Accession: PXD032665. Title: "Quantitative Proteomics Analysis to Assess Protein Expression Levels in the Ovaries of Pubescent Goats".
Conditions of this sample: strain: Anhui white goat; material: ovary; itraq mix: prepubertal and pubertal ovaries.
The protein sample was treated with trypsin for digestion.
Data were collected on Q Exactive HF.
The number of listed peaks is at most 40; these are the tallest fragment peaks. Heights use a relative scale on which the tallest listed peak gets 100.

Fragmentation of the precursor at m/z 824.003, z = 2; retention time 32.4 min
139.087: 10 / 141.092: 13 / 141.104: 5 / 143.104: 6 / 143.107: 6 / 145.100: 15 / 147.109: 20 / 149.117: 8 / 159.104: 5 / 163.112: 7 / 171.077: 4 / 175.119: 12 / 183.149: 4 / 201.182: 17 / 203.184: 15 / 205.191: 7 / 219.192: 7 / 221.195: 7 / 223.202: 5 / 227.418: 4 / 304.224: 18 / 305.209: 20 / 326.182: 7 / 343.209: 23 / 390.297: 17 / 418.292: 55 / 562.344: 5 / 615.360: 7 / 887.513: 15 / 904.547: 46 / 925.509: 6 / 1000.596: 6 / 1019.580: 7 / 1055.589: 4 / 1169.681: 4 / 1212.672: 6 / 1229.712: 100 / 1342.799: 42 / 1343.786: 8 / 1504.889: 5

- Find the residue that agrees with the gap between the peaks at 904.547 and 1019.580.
  The interval measures 115.033 and matches aspartate (D), residue mass 115.027.

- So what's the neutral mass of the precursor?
  1645.991 Da, where the mass equals 2 times (m/z − 1.00728).

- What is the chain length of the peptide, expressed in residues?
  It contains 9 residues.

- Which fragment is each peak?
  175.119 -> y1, 326.182 -> y3-17, 343.209 -> y3, 390.297 -> a1, 418.292 -> b1, 615.360 -> y8^2, 887.513 -> y5-17, 904.547 -> y5, 1019.580 -> y6, 1212.672 -> y8-17, 1229.712 -> y8

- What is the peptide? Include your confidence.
  [iTRAQ8plex]-LPLDK[iTRAQ8plex]EPAR
How sure: 0.98
Close rivals: none found

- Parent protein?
  Plectin (PLEC, A0A452FMX3), residues 614 to 622; number of other genes with the same peptide: 10.